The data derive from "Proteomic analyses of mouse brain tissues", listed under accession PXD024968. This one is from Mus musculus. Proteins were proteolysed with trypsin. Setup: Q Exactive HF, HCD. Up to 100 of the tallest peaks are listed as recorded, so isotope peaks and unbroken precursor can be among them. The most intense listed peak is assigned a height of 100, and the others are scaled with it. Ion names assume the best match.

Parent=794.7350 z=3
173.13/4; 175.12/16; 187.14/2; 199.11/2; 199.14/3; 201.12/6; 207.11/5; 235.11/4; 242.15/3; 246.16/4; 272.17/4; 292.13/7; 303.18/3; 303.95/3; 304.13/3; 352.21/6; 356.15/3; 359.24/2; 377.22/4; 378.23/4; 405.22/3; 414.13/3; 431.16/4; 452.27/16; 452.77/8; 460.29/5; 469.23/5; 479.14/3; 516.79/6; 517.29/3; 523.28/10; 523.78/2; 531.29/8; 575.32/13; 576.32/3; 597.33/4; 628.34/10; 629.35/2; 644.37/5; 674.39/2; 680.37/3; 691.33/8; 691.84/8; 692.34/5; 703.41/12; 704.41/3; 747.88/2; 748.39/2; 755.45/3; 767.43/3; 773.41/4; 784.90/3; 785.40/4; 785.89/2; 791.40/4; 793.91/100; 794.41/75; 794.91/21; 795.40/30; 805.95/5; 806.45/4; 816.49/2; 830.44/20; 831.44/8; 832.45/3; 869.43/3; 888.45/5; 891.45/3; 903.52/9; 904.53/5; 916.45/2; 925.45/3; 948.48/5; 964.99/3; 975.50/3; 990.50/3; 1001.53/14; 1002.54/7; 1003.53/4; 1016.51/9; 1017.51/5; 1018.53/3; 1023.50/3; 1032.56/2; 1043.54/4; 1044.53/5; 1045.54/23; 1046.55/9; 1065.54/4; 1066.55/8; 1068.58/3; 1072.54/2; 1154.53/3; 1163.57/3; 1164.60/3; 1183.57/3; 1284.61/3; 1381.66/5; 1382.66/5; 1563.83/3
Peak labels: 452.27 y8++, 175.12 y1, 1001.53 b9, 575.32 y5, 703.41 y6, 903.52 y8, 691.33 y12++, 691.84 y12++ isotope, 452.77 y8++ isotope, 1002.54 b9 isotope, 292.13 b3, 352.21 y6++, 516.79 y9++, 469.23 int PEEL, 904.53 y8 isotope, 460.29 y4, 888.45 b8, 207.11 a2, 1381.66 y12, 1382.66 y12 isotope, 692.34 y12++ 2nd isotope, 1065.54 y19-H2O++, 235.11 b2, 246.16 y2, 377.22 a4, 576.32 y5 isotope, 517.29 y9++ isotope, 405.22 b4, 1183.57 y10, 242.15 int AGL, 1284.61 y11, 704.41 y6 isotope, 925.45 y16++, 479.14 int PTC(triox)E, 356.15 int PEE, 747.88 y13++, 1032.56 y9, 816.49 y7, 916.45 y16-H2O++, 359.24 y3
Plausible peptides: {"YAGLKPEELPTC(triox)ESLKDTIAR": "90%"}
Modifications: trioxidation on C12 | Molecular formula: C102H168N26O37S | Calculated monoisotopic mass: 2381.1784 Da | Precursor mass error: +2.0 ppm | Matched intensity: 32% | Cleavages seen: 17 of 20 | Taxon: Mus musculus | Order not shown by the fragments: Y1-A2, P6-E8